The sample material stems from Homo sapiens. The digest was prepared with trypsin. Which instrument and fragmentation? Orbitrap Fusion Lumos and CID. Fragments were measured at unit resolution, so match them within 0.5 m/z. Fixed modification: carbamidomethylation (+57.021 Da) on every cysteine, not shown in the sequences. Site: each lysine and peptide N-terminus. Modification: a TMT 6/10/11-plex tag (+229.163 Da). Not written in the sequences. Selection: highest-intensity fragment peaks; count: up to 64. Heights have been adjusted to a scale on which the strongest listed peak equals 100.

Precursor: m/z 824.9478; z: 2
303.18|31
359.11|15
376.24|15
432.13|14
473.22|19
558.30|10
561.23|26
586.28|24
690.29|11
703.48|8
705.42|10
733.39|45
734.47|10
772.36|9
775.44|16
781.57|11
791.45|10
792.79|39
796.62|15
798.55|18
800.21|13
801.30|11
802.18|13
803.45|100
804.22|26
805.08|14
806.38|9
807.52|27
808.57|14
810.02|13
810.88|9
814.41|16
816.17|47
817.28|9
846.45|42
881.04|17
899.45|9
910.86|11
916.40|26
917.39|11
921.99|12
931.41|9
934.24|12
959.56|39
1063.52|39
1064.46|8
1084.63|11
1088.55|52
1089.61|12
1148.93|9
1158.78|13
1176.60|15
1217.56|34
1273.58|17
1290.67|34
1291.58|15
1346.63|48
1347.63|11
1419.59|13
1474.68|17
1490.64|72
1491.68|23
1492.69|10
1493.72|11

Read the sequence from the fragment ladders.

Neutral precursor mass: 1647.881 Da, from m/z 824.9478 at charge 2+.

y series from the C-terminal end, starting value H2O + H+ (19.018):
y2 303.18: +284.16 = a gap consistent with F + H, or H + M(+15.99), or Q + R
y3 432.13: +128.95 = E
y4 561.23: +129.10 = E
y5 690.29: +129.06 = E
y6 803.45: +113.16 = L/I
y7 916.40: +112.95 = L/I
y8 1063.52: +147.12 = F
y9 1176.60: +113.08 = L/I
y10 1290.67: +114.07 = N
Intact peptide (MH+) less the final y ion: 358.22 = E with the terminal +229.16

The b ladder begins at 1.007 (a proton) and is read from the N-terminus:
b1 359.11: +358.10 = E with the terminal +229.16
b2 473.22: +114.11 = N
b3 586.28: +113.06 = L/I
b4 733.39: +147.11 = F
b5 846.45: +113.06 = L/I
b6 959.56: +113.11 = L/I
b7 1088.55: +128.99 = E
b8 1217.56: +129.01 = E
b9 1346.63: +129.07 = E
b10 1474.68: +128.05 = Q
From the last b ion up to MH+ less water: 156.20 = R

The peptide matched here is ENLFILEEEQR; its mass is calculated as 1647.867 Da. These steps cannot tell L from I.

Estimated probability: 99%
Assigned peaks: 303.18 (y2), 359.11 (b1), 432.13 (y3), 473.22 (b2), 558.30 (a3), 561.23 (y4), 586.28 (b3), 690.29 (y5), 705.42 (a4), 733.39 (b4), 734.47 (b4 M+1), 803.45 (y6), 816.17 (prec-H2O++), 846.45 (b5), 899.45 (y7-NH3), 916.40 (y7), 917.39 (y7 M+1), 959.56 (b6), 1063.52 (y8), 1064.46 (y8 M+1), 1088.55 (b7), 1089.61 (b7 M+1), 1176.60 (y9), 1217.56 (b8), 1273.58 (y10-NH3), 1290.67 (y10), 1291.58 (y10 M+1), 1346.63 (b9), 1347.63 (b9 M+1), 1474.68 (b10)